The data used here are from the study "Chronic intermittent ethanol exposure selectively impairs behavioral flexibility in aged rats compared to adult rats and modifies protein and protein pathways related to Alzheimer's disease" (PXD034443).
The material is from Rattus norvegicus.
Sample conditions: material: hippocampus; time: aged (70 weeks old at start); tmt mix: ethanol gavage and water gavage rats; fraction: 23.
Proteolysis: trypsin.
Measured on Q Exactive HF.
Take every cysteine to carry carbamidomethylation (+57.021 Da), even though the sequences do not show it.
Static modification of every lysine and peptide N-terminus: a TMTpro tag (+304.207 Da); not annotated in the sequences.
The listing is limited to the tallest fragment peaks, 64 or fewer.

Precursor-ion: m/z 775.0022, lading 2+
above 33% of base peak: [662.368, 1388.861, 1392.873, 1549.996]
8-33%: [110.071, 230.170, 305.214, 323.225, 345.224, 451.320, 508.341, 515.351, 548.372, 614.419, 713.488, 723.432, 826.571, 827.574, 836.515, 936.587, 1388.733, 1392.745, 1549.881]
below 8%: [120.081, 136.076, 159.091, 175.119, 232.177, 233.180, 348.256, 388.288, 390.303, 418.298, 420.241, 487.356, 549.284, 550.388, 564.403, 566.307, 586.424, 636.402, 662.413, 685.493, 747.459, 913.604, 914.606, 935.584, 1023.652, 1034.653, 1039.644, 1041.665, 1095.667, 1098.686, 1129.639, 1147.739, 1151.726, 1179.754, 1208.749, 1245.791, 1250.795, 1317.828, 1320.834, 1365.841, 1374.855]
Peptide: PLVVISQGK
Estimated confidence: near certain
Next best: none
Modifications: only the fixed ones
Elemental formula: C59[13C]14H127N13[15N]4O18
Explained intensity: 34%
Cleavages seen: 8 of 8
Neutral mass: 1547.990 Da
Residues the ladder does not order: none
Interpreted peaks:
305.214,whole tag
451.320,y1+
487.356,a2+
508.341,y2+
515.351,b2+
586.424,a3+
614.419,b3+
636.402,y3+
685.493,a4+
713.488,b4+
723.432,y4+
826.571,b5+
836.515,y5+
913.604,b6+
935.584,y6+
1023.652,b7-H2O+
1034.653,y7+
1041.665,b7+
1098.686,b8+
1147.739,y8+